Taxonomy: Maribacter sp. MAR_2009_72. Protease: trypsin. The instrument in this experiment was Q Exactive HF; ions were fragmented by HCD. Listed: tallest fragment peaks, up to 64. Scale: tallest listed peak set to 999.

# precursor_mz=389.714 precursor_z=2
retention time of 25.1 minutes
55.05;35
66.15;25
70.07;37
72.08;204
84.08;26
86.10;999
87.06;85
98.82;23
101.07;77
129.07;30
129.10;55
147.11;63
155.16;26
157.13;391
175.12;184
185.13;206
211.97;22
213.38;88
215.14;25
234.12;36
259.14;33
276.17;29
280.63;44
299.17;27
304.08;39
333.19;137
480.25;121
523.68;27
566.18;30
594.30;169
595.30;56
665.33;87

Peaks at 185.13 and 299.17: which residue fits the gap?
The gap comes to 114.04. The residue that fits is asparagine (N), residue mass 114.04.

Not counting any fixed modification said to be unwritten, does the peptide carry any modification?
No reportable modification.

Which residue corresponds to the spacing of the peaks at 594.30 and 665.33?
Peak-to-peak difference 71.03; matches alanine (A), residue mass 71.04.

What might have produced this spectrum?
LANFGTR
Probability correct: 0.99
Alternatives: none close

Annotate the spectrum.
m/z 86.10: immonium L/I
m/z 87.06: immonium N
m/z 157.13: a2+
m/z 175.12: y1+
m/z 185.13: b2+
m/z 259.14: y2-NH3+
m/z 276.17: y2+
m/z 299.17: b3+
m/z 333.19: y3+
m/z 480.25: y4+
m/z 594.30: y5+
m/z 665.33: y6+

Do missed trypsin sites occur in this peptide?
No missed cleavages.

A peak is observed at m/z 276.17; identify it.
m/z 276.17 = y2+; the last 2 residues (TR), charge 1+.

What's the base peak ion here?
At m/z 86.10 the ion is immonium L/I, which denotes the immonium ion of leucine or isoleucine.

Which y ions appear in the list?
y1, y2, y3, y4, y5 and y6.